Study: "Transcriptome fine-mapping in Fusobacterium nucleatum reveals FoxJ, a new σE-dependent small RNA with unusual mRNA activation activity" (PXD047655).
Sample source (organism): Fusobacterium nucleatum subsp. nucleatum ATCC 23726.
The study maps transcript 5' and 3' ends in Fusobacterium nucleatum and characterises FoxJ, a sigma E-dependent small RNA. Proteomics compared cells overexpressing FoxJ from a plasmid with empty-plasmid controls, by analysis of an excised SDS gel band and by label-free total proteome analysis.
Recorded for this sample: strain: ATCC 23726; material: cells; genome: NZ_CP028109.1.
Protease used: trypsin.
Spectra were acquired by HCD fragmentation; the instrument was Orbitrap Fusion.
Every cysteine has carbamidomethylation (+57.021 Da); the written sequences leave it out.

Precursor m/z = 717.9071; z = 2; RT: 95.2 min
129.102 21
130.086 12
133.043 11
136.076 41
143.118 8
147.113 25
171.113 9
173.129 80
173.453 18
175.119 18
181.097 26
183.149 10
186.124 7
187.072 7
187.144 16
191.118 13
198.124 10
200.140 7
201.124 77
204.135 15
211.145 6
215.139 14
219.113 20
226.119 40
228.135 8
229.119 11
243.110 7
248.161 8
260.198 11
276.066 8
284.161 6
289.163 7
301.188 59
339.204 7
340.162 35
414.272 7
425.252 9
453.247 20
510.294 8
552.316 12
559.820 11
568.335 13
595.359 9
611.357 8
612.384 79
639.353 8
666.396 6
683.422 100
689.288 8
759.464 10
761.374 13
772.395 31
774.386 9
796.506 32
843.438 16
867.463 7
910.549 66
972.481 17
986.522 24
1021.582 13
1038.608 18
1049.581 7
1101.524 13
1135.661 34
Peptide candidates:
* ADLPQNIAPLLNR 99%
Molecular formula: C63H107N19O19; Precursor mass error: +0.4 ppm; Bonds covered: 9 of 12; Species: Fusobacterium nucleatum; Measured neutral mass: 1433.800 Da
Identified fragments: 175.119 y(1), 289.163 y(2), 612.384 y(5), 683.422 y(6), 796.506 y(7), 910.549 y(8), 1038.608 y(9), 1135.661 y(10), 568.335 y(10)²⁺, 187.072 b(2), 595.359 y(5)-NH3, 666.396 y(6)-NH3, 1021.582 y(9)-NH3, 559.820 y(10)-NH3²⁺, 339.204 int LPQ, 340.162 int PQN, 453.247 int LPQN